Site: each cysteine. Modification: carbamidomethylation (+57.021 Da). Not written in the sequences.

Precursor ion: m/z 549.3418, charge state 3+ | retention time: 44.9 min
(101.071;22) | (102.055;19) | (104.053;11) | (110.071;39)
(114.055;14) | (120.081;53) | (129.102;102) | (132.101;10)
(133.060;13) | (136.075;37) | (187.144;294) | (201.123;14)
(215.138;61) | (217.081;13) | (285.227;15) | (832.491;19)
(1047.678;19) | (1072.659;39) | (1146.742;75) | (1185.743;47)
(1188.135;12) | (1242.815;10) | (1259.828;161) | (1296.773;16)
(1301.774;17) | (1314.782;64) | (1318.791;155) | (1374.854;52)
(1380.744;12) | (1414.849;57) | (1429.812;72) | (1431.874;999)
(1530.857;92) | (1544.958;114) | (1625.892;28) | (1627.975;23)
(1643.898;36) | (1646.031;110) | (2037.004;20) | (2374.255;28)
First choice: TLGDIVFKRISKRI - very high
Mods: none
Elemental formula: C75H132N22O19
Calculated monoisotopic mass: 1645.0039 Da
Intensity explained: 64%
Backbone bonds with an ion: 7 of 13
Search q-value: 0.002
Protein match: Fatty acid-binding protein, liver (FABP1, P07148)
Location: 114-127
Organism: Homo sapiens
Measured neutral mass: 1645.004 Da
Assigned peaks: y1 132.10; y8 1047.68; y9 1146.74; y10 1259.83; y11 1374.85; y12 1431.87; y13 1544.96; b2 215.14; y12-NH3 1414.85; a2 187.14; internal IS 201.12; imm F 120.08

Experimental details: The sample was taken from Homo sapiens. Experimental condition: material: jejunum biopsy tissue; extract: peptides, guanidine HCl homogenate, acetonitrile precipitation, HLB solid phase extraction, reduced and alkylated. Note that the peptides were measured with no protease digestion. Spectrometer: Q Exactive.